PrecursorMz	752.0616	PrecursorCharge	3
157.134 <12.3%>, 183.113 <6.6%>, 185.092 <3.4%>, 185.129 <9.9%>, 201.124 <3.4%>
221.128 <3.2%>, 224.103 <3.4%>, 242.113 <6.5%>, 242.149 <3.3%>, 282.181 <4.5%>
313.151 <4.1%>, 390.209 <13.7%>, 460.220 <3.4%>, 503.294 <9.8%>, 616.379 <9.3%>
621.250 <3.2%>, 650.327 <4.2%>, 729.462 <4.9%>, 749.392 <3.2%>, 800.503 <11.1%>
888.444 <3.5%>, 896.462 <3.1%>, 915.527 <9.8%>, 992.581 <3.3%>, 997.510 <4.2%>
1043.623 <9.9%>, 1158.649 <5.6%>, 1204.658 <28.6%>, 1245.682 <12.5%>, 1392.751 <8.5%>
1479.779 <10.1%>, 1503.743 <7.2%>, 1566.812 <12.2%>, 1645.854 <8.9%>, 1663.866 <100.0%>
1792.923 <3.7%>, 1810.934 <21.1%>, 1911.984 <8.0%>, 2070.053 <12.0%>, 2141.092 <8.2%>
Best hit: IAGTTFPSSFSDKDALLIGTGR
Confidence in the match: 99%
Also possible: nothing close
Modifications: none
Theoretical neutral mass: 2253.1641 Da
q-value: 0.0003
From protein: Mycothiol-dependent maleylpyruvate isomerase metal-binding domain-containing protein (SRIMR7_37675, A0ABY3ZCN6)
Location: 174-195
Precursor neutral mass: 2253.163 Da
Residues whose order the peaks leave open: G19-R22
Matched peaks:
* 1663.866 = y16
* 1810.934 = y17
* 390.209 = y4
* 1245.682 = y12
* 157.134 = a2
* 1566.812 = y15
* 2070.053 = y20
* 800.503 = y8
* 1479.779 = y14
* 185.129 = b2
* 1043.623 = y10
* 503.294 = y5
* 915.527 = y9
* 616.379 = y6
* 1645.854 = y16-H2O
* 1392.751 = y13
* 2141.092 = y21
* 1911.984 = y18
* 1158.649 = y11
* 729.462 = y7
* 1792.923 = y17-H2O
* 185.092 = internal PS
* 242.149 = b3
* 621.250 = internal PSSFSD

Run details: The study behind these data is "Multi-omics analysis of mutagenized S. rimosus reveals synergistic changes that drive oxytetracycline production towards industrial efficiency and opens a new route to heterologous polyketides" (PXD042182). Origin (species): Streptomyces rimosus subsp. rimosus. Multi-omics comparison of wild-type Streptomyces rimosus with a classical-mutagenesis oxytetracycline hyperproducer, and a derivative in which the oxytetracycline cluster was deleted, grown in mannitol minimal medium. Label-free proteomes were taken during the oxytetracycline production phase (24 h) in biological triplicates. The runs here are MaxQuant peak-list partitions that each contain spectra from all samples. Recorded for this sample: material: cells. Digestion: trypsin. The peptides were measured on Q Exactive HF. Fragments with a clear isotope pattern were recalculated as singly charged ions.